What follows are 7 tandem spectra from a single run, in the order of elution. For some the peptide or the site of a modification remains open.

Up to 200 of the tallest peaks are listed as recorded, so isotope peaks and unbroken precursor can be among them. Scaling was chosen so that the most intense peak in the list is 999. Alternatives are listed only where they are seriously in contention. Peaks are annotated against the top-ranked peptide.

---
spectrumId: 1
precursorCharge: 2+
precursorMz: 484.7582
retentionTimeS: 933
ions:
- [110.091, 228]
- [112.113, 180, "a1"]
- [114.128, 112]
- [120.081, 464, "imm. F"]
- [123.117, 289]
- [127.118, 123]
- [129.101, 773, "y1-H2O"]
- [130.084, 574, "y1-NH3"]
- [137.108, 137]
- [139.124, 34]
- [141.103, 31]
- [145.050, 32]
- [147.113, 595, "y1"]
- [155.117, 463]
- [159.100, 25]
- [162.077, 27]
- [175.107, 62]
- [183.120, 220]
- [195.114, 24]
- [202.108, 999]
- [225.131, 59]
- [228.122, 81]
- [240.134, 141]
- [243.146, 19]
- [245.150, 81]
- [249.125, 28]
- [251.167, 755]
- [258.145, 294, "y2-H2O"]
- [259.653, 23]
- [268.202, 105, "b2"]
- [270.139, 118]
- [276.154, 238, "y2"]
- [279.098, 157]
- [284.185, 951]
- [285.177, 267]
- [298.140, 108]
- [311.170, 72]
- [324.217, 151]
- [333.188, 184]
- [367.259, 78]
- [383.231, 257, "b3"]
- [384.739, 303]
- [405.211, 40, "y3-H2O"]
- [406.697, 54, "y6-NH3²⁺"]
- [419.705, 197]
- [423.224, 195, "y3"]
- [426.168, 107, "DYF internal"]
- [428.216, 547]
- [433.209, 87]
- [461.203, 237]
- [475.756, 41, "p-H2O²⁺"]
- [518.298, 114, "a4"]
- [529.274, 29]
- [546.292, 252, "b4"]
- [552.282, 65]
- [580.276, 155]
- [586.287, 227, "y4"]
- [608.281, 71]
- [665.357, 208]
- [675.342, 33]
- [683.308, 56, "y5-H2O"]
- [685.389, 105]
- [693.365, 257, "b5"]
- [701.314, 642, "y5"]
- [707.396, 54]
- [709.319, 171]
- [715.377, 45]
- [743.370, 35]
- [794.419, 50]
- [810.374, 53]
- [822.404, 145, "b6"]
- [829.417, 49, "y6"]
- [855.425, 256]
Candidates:
1) [+26.0157]-IKDYFEK | 90%
Backbone bonds with an ion: 6 of 6
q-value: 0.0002

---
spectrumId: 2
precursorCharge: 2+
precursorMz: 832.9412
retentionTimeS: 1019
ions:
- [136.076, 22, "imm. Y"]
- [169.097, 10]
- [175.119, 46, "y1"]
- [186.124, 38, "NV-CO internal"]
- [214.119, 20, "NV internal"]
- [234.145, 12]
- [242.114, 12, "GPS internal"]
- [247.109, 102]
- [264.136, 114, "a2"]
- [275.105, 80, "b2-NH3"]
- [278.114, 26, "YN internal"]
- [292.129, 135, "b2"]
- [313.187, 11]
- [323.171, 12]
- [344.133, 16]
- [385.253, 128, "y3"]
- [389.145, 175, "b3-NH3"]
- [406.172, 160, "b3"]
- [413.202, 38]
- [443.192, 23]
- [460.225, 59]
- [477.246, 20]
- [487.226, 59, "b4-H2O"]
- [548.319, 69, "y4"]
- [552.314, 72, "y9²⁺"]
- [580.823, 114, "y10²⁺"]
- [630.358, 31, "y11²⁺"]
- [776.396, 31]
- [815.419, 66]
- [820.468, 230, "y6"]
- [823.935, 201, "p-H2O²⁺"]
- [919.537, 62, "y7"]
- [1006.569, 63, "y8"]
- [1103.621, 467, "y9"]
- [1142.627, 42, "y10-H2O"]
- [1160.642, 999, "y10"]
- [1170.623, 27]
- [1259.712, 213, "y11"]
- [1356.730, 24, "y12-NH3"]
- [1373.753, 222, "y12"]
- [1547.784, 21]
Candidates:
1) QYNVGPSVSK[+57.0215]YPLR | 75%

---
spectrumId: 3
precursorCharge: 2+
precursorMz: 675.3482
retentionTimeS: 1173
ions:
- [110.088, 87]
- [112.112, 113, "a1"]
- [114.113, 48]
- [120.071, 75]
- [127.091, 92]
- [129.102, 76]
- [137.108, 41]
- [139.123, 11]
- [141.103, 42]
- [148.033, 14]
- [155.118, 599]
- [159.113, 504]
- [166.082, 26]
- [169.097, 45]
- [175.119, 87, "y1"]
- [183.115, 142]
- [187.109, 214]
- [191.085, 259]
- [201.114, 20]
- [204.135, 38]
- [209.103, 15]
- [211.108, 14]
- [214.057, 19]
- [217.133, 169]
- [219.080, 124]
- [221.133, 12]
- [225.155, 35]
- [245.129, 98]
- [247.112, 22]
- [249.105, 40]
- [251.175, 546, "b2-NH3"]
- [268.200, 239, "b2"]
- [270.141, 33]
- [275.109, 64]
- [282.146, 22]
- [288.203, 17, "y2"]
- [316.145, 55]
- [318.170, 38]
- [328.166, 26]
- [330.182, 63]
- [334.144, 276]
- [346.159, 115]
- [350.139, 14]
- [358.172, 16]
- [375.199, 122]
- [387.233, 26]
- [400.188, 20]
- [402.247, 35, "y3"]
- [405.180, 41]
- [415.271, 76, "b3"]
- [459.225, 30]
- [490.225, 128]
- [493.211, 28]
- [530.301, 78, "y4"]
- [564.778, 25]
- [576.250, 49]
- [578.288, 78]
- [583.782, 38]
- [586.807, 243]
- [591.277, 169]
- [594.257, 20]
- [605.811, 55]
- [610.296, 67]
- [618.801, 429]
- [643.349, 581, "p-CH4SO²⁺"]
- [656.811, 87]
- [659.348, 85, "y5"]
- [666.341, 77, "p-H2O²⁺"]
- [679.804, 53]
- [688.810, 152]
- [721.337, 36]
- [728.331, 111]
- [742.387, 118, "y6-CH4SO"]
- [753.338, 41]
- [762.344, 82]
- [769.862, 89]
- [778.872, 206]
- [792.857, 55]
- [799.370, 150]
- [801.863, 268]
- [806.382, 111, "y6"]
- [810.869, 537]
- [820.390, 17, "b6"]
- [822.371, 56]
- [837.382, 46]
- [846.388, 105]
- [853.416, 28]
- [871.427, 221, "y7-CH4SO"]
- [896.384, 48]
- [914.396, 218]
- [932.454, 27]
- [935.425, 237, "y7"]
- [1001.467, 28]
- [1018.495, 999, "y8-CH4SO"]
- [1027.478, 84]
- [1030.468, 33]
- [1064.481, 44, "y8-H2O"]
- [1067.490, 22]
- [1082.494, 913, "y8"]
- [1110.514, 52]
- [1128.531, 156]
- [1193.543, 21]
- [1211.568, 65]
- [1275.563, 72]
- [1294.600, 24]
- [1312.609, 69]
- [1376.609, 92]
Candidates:
1) [+26.0157]-IKFEM[+15.9949]EQNLR | 65%

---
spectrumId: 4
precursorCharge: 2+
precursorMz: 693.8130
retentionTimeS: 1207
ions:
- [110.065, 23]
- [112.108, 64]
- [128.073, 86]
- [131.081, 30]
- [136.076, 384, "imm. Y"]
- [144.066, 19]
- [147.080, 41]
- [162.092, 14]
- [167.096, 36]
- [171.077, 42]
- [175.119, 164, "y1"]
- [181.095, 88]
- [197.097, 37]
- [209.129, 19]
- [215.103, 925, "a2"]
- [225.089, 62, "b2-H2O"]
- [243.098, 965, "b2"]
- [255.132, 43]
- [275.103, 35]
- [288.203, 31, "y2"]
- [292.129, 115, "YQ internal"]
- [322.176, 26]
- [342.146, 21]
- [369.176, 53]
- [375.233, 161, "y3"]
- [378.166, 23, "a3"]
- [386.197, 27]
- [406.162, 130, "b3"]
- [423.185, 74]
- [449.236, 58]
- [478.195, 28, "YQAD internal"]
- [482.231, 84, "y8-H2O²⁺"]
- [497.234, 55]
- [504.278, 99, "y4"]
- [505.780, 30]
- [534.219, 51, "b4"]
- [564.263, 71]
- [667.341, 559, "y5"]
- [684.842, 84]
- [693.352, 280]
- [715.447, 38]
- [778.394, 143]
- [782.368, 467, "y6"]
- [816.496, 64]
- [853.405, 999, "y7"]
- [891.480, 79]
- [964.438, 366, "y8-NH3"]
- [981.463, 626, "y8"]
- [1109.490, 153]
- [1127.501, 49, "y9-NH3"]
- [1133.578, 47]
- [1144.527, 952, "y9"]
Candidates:
1) [+26.0157]-SEYQADYESLR | 80%

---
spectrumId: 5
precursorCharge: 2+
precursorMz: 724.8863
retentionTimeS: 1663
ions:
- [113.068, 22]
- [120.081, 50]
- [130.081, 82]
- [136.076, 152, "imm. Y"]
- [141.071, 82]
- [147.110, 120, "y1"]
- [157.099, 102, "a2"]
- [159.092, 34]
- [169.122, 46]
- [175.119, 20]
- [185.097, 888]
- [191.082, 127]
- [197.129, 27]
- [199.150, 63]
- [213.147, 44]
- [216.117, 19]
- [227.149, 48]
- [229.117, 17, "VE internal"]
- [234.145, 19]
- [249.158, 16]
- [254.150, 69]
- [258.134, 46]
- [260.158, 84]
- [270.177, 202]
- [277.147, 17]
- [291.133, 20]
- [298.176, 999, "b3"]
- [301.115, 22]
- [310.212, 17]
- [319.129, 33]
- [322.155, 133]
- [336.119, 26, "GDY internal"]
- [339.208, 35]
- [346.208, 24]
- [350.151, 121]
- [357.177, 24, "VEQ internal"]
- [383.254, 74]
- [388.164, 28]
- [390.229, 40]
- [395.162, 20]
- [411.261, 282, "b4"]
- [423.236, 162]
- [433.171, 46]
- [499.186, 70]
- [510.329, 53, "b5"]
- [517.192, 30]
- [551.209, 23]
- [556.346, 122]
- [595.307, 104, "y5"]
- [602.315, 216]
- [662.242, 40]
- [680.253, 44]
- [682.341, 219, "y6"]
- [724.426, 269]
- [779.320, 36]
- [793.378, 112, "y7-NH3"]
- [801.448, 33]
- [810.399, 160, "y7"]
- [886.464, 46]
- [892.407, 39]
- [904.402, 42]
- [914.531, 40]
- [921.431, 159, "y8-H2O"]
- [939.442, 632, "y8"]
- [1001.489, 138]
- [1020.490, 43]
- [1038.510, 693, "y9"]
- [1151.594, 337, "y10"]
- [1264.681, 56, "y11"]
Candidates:
1) [+26.0157]-TGLLVEQSGDYIK | 85%
Backbone bonds with an ion: 8 of 12
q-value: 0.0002

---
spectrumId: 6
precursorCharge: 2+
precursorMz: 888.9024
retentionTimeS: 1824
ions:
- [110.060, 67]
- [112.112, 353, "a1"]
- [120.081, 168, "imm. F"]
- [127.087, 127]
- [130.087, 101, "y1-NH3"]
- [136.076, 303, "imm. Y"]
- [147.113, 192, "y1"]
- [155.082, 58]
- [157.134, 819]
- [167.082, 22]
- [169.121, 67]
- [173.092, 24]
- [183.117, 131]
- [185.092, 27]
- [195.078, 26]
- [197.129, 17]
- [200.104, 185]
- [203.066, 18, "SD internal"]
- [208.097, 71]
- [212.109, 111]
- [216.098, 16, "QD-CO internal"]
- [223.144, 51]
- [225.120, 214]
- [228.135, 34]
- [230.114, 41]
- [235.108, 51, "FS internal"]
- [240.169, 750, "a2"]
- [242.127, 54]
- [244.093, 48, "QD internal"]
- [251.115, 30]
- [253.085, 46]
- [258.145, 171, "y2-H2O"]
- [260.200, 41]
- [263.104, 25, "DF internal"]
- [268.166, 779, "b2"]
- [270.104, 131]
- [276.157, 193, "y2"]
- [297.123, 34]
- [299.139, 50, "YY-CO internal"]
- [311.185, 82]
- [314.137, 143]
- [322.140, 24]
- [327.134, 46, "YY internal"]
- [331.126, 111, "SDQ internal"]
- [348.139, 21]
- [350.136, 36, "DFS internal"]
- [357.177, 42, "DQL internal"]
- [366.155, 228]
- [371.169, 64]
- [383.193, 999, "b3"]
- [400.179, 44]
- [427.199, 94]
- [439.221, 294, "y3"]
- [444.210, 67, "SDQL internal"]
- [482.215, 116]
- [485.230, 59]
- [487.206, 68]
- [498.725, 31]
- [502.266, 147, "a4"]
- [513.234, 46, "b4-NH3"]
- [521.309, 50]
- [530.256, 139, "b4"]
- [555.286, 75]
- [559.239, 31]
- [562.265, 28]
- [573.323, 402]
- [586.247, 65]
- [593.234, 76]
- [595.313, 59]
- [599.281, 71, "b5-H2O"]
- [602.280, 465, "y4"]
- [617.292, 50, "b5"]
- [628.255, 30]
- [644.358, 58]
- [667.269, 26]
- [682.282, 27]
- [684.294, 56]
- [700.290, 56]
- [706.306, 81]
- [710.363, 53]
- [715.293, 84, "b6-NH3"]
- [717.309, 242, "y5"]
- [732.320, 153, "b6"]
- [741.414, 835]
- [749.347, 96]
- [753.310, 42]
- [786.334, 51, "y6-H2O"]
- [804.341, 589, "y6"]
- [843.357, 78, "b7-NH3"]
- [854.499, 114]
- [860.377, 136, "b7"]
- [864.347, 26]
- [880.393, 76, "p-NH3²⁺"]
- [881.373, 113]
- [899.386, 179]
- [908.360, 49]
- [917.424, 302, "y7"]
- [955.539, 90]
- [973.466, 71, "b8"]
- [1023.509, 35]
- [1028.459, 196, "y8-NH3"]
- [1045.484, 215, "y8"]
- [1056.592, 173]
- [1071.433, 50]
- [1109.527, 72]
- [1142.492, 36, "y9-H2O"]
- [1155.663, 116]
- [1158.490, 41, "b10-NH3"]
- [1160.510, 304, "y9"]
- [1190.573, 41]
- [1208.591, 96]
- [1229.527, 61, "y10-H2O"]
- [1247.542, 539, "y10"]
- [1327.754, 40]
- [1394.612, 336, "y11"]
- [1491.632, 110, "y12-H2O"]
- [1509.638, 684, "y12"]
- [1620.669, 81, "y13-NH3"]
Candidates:
1) [+26.0157]-LQDFSDQLSDYYEK | 85%
Backbone bonds with an ion: 12 of 13
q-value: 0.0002

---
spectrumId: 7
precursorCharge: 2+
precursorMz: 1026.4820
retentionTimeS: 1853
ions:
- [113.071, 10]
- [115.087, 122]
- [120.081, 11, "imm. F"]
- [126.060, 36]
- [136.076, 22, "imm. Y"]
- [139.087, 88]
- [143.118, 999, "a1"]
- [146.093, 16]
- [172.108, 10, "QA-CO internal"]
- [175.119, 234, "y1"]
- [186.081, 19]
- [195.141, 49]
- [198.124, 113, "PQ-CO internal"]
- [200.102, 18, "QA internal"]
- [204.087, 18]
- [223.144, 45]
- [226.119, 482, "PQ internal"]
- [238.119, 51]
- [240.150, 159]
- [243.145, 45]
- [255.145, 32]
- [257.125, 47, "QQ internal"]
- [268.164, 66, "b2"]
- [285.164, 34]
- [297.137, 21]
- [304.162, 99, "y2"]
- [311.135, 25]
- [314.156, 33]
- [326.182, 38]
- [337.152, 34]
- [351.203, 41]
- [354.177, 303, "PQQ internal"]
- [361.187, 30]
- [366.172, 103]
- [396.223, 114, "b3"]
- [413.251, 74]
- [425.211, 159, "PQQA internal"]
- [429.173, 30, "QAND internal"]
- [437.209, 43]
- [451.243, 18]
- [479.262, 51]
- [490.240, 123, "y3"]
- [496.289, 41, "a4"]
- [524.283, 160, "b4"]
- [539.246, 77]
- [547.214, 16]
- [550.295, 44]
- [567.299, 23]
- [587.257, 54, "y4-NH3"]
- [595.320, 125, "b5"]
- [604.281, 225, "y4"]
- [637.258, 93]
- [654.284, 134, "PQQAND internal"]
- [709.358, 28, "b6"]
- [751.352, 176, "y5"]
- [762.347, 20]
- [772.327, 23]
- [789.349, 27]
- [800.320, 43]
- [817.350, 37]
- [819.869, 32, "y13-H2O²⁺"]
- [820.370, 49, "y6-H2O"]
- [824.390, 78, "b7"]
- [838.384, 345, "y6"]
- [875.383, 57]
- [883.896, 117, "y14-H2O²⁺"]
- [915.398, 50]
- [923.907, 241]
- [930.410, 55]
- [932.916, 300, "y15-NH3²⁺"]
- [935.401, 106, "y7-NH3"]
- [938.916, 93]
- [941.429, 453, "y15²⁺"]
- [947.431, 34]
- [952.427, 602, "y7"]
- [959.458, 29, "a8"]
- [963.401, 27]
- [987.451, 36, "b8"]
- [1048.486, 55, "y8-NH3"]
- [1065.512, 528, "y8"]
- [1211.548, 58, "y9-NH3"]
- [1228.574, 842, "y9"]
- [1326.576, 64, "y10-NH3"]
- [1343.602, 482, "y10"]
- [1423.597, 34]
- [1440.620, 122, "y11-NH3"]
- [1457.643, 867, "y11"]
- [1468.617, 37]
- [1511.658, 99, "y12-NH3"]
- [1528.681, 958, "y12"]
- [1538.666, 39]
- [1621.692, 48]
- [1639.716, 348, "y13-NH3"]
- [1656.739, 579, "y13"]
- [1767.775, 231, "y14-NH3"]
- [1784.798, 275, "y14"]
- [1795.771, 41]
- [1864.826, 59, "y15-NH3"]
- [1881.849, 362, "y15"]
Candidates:
1) [+57.0215]-LPQQANDYLNSFNWER | 90%
Elemental formula: C91H130N26O29
Backbone bonds with an ion: 15 of 15
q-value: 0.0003

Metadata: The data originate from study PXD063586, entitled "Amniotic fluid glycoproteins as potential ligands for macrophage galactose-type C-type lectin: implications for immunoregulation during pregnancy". organism=Homo sapiens. The study tests whether human amniotic fluid glycoproteins bind the macrophage galactose-type C-type lectin (MGL, CLEC10A), a possible immunoregulatory route during pregnancy. Amniotic fluid proteins were isolated by MGL pull-down and by the GalNAc-binding lectins WFL and VVL, and identified by LC-MS/MS. MGL-isolated proteins were also separated by gel into fractions. Digestion protease: trypsin. The peptides were measured on Orbitrap Exploris 480.